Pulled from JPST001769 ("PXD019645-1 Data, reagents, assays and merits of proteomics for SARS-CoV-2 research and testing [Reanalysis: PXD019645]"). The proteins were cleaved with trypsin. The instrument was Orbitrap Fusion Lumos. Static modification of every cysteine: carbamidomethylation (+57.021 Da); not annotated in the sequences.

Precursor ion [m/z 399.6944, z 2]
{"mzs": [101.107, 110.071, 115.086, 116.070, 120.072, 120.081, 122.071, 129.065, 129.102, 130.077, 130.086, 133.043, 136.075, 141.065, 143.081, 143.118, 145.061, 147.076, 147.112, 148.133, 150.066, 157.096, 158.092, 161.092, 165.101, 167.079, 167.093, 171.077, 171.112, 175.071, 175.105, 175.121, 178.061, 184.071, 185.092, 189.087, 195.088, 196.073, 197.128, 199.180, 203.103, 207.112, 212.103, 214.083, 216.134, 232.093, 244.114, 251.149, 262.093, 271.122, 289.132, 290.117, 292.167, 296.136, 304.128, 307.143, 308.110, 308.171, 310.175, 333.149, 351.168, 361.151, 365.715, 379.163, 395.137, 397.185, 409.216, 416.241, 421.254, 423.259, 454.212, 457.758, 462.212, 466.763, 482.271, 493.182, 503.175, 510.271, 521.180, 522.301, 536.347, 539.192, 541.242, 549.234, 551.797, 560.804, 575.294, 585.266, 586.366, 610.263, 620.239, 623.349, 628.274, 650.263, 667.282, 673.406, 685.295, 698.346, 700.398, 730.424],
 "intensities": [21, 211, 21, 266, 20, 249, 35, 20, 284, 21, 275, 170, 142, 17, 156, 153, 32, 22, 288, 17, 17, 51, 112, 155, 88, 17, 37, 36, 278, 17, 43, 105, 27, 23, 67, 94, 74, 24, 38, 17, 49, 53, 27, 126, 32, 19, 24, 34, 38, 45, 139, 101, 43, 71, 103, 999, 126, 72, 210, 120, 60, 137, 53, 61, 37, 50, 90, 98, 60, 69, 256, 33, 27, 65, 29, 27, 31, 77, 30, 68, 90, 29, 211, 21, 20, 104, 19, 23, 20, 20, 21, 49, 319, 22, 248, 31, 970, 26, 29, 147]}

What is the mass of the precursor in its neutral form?
Using (m/z − 1.00728) × 2, the mass is 797.374 Da.

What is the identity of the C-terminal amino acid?
Residue: lysine (K).

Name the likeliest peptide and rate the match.
LGSSFCK
ID confidence: 99%

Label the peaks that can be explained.
147.112: y1 +K, 307.143: y2 +C, 454.212: y3 +F, 541.242: y4 +S, 271.122: y4^2, 628.274: y5 +S, 685.295: y6 +G, 171.112: b2 +LG, 129.102: y1-18, 130.086: y1-17, 289.132: y2-18, 290.117: y2-17, 610.263: y5-18, 667.282: y6-18, 143.118: a2, 145.061: internal GS, 147.076: internal SS-28, 175.071: internal SS, 214.083: internal GSS-18, 232.093: internal GSS, 379.163: internal GSSF, 395.137: internal SFC, 101.107: imm. K, 120.081: imm. F, 133.043: imm. C(cam)